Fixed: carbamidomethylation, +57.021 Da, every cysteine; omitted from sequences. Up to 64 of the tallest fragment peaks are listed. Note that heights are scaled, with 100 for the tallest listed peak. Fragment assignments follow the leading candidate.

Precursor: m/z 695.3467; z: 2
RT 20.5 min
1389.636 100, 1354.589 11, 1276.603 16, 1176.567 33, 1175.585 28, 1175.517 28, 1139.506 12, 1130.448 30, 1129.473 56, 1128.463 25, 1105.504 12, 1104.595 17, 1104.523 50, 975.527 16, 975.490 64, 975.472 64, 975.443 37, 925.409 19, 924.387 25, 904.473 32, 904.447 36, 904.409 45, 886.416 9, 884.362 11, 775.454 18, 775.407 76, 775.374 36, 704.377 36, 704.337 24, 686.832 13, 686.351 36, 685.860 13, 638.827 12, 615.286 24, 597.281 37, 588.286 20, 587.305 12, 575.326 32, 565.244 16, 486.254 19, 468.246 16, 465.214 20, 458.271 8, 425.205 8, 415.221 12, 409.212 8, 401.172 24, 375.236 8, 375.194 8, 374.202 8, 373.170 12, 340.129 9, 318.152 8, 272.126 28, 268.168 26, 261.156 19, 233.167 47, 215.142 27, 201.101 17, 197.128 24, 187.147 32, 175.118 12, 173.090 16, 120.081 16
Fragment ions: 175.118: y1 +R; 375.236: y3 +SI; 575.326: y5 +AE; 704.377: y6 +E; 775.407: y7 +A; 904.447: y8 +E; 975.472: y9 +A; 1104.523: y10 +E; 1175.585: y11 +A; 588.286: y11^2+; 1276.603: y12 +T; 638.827: y12^2+; 215.142: b2 +LT; 415.221: b4 +AE; 486.254: b5 +A; 615.286: b6 +E; 686.351: b7 +A; 886.416: b9 +EA; 197.128: b2-18; 268.168: b3-18; 468.246: b5-18; 597.281: b6-18; 187.147: a2; 458.271: a5; 587.305: a6; 686.832: precursor-17^2+; 173.090: internal TA; 272.126: internal AEA; 373.170: internal TAEA; 401.172: internal AEAE
Best candidate: LTAEAEAEAESIR 0.99
Modifications: none | Molecular formula: C57H96N16O24 | Share of listed intensity explained: 47% | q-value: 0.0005

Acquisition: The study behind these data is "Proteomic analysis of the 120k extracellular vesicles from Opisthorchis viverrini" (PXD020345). The sample was prepared from Opisthorchis viverrini. Sample conditions: material: 120k extracellular vesicles from adult worm excretory/secretory products; medium: RPMI 1640 with 1% glucose; extract: intravesicular cargo proteins (sonication release); fraction: gel slice 3. Proteins were subjected to digestion with trypsin. Instrument: TripleTOF 6600.